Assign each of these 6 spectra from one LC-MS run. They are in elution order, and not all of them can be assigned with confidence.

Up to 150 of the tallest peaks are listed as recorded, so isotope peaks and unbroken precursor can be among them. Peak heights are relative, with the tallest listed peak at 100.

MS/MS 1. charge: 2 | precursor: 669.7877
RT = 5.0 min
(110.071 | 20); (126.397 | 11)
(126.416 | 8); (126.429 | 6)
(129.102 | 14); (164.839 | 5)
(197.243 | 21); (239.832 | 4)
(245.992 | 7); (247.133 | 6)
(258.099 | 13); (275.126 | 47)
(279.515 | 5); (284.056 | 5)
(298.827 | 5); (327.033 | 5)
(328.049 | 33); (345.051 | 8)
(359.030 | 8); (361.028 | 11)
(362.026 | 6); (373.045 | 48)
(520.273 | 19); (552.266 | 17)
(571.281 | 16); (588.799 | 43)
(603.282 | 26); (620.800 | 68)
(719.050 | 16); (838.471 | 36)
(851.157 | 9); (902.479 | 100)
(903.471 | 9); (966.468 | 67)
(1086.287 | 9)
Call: KWC[Carbamidomethyl]QNEWC[Carbamidomethyl]K 30%
Ions assigned: b4 (603.282), y1-H2O (129.102)

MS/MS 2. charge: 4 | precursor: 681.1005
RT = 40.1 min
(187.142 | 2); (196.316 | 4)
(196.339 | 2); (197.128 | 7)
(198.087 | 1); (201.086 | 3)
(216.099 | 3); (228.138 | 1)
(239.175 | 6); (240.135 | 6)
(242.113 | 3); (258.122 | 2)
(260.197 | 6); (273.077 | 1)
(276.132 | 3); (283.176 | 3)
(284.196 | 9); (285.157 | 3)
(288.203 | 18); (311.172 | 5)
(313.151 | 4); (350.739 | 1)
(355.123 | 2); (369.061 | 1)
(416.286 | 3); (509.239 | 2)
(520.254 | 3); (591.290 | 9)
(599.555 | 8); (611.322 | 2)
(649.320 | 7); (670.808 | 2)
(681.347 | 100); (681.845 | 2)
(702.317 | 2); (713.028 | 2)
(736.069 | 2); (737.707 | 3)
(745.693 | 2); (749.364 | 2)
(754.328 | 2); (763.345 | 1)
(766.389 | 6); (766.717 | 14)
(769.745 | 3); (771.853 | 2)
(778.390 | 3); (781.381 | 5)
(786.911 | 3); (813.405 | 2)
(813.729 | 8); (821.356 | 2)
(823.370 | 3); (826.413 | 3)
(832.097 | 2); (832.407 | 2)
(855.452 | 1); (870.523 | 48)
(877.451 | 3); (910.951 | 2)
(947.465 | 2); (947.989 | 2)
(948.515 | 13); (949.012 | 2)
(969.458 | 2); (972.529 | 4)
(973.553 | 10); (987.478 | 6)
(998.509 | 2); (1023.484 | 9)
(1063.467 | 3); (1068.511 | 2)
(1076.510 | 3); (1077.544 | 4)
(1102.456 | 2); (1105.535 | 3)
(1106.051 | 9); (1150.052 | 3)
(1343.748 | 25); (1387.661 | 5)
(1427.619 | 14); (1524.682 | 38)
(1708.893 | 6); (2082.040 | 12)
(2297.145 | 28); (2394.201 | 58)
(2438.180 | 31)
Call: no peptide assigned

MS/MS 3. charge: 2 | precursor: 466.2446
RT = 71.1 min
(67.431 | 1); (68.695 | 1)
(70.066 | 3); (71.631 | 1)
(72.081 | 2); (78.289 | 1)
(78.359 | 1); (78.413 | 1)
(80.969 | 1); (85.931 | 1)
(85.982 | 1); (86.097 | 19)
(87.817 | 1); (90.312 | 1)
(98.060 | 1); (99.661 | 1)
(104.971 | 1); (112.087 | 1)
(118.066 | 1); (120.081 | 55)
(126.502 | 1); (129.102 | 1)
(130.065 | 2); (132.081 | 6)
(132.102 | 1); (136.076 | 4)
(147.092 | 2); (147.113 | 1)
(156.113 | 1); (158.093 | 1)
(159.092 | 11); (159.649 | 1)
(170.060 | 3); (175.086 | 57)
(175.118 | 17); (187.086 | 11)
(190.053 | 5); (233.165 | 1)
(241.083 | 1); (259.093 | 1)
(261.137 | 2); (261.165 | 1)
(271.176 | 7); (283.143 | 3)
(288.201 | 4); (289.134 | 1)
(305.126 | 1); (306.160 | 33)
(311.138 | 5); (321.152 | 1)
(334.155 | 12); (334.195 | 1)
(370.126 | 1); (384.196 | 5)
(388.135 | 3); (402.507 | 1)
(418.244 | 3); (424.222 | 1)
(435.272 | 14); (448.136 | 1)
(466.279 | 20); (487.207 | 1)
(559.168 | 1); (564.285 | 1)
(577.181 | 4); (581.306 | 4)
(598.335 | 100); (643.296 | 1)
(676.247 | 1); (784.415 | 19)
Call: unassigned

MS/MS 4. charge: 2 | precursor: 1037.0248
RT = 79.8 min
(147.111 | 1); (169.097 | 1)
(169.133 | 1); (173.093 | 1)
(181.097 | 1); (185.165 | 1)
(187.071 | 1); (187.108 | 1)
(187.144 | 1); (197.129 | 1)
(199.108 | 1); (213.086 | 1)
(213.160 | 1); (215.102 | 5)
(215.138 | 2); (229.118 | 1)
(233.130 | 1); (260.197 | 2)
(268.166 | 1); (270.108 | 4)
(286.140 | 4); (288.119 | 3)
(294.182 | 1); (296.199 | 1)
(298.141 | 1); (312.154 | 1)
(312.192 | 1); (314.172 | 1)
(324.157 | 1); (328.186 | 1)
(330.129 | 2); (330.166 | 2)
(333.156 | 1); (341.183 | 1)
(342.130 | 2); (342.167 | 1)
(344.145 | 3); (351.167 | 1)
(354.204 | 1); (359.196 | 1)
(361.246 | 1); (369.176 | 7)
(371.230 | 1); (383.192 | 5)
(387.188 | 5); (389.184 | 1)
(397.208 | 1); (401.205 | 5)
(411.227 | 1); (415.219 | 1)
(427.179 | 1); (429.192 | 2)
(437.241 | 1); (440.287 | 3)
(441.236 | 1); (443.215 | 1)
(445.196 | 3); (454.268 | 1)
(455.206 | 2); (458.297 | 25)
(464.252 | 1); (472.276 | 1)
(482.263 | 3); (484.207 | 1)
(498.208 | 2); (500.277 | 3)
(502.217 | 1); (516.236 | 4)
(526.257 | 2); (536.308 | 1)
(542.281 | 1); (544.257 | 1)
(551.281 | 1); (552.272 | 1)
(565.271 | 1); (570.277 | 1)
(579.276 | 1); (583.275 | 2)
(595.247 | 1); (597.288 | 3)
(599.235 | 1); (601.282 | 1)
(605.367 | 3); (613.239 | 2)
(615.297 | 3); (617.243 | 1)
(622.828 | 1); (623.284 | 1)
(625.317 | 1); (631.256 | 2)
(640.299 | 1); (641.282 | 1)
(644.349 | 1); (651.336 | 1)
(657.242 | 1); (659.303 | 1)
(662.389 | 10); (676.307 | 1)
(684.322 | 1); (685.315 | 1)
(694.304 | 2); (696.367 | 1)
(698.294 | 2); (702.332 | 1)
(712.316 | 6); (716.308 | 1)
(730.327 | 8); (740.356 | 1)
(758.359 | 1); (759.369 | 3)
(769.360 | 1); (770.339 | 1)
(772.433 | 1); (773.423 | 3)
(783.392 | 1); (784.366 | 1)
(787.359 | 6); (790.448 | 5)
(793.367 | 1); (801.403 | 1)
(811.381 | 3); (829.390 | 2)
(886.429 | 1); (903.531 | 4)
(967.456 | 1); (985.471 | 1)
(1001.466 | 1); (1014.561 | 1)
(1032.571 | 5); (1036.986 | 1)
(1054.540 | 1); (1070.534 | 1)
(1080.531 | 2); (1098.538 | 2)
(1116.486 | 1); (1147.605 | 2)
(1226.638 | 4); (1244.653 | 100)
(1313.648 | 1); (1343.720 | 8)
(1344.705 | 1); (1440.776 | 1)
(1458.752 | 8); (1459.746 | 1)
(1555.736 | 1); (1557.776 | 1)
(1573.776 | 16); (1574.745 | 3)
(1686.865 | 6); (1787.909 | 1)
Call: no peptide assigned
Some peaks fit a peptide that may have been co-isolated: VDATLNDVPDEIQGFPTIK, 2+, precursor 1036.53. Ions: b2 (215.102), y2 (260.197), b3 (286.140), y3 (361.246), b4 (387.188), y4 (458.297), y5 (605.367), y6 (662.389), y7 (790.448), y8 (903.531), y9 (1032.571), y10 (1147.605), y11 (1244.653), y12 (1343.720), y13 (1458.752)

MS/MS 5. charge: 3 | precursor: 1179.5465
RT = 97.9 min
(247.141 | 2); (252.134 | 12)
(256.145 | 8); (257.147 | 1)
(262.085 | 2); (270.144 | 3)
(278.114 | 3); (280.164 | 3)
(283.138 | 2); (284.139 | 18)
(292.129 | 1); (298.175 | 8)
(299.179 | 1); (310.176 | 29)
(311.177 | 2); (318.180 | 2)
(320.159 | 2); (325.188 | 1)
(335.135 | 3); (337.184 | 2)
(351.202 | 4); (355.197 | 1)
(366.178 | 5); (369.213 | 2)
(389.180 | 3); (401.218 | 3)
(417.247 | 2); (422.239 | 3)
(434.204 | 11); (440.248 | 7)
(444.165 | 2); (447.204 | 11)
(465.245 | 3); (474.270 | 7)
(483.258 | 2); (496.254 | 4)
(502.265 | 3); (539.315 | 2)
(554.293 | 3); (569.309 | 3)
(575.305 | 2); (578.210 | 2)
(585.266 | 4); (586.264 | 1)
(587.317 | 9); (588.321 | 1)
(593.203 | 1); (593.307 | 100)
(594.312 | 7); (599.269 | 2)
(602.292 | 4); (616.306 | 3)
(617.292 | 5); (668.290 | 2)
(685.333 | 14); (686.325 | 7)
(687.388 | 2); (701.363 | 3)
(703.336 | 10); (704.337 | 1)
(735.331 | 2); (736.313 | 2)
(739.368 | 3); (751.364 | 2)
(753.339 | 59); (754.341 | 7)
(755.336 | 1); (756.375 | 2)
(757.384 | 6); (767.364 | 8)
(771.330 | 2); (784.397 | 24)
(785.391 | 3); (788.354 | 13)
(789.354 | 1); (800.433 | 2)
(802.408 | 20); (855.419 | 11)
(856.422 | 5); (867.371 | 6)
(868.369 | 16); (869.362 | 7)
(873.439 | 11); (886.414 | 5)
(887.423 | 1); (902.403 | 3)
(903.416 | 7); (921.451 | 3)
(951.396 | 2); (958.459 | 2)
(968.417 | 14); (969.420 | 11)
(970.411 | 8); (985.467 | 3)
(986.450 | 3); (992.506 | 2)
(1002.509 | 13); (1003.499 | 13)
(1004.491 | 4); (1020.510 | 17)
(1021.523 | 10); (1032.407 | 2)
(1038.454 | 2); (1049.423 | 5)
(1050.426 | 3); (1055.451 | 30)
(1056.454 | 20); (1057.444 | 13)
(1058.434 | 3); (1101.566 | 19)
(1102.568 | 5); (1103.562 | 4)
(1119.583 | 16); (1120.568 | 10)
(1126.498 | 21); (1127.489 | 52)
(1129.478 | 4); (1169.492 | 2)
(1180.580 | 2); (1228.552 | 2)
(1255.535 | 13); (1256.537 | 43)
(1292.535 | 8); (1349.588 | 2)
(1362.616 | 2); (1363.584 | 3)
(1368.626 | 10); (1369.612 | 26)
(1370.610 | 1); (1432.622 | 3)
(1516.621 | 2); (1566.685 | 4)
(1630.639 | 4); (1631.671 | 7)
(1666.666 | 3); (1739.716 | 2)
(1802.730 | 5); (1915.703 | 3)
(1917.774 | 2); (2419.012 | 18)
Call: no confident match
Some peaks fit a peptide that may have been co-isolated: VGYNPATVAFVPISGFNGDNM[Oxidation]LEASTNC[Carbamidomethyl]PWYK, 3+, precursor 1179.21. Ions: y2 (310.176), b3 (320.159), b4 (434.204), y3 (496.254), y4 (593.307), b6 (602.292), b7 (703.336), y5 (753.339), b8 (802.408), b10 (1020.510), b11 (1119.583), y9 (1126.498), y10 (1255.535), y11 (1368.626)

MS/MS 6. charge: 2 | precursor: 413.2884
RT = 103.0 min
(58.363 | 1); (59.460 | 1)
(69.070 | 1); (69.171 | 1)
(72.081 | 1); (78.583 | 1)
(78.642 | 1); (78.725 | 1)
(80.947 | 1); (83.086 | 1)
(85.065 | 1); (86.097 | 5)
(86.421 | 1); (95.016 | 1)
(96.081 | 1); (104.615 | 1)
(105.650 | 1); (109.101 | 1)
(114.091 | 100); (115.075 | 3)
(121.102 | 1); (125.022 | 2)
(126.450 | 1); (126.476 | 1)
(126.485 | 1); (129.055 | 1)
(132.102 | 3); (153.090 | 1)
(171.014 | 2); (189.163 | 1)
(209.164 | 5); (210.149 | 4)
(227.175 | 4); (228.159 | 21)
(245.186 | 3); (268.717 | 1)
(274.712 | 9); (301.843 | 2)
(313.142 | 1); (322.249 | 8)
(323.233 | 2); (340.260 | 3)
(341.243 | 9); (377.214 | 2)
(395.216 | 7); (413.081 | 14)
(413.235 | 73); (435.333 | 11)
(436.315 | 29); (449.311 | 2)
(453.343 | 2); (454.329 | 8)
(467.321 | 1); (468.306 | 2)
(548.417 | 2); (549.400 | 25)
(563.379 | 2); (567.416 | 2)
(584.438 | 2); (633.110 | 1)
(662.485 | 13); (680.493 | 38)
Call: LPLARKK 30%
Ions assigned: imm(L/I) (86.097)

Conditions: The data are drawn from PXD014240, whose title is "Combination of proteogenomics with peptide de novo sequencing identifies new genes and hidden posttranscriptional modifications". Species sampled: Sordaria macrospora. The sample: strain: R19027 (wild type); genotype: wild type; genome: PRJNA391581; material: mycelium; time: 7 days; medium: BMM liquid medium; method: trypsin digestion, pH 8. The enzyme used for digestion was trypsin.